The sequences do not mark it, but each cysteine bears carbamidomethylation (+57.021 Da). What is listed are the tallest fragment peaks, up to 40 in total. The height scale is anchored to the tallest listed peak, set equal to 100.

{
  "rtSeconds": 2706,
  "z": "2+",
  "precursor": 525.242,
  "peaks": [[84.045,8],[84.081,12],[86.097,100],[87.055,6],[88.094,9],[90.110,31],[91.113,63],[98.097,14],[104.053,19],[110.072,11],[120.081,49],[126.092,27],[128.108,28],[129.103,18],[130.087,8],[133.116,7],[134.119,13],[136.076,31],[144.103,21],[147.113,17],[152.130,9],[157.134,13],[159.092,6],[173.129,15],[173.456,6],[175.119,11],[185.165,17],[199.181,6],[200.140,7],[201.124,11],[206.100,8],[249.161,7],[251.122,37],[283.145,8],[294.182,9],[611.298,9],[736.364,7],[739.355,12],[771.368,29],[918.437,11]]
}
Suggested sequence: MFGFAYGEK
Conf.: 0.90
Share of listed intensity explained: 33%
Precursor neutral mass: 1048.469 Da
Order taken from the database: G3-E8
Labelled peaks:
  84.045 imm(E-H2O)
  84.081 imm(K-NH3)
  104.053 imm(M)
  120.081 imm(F)
  129.103 y(1)-H2O
  130.087 y(1)-NH3
  136.076 imm(Y)
  147.113 y(1)
  251.122 a(2)
  771.368 y(7)
  918.437 y(8)

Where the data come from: Proteins were proteolysed with trypsin. Fragmentation: HCD; instrument: Orbitrap Fusion Lumos.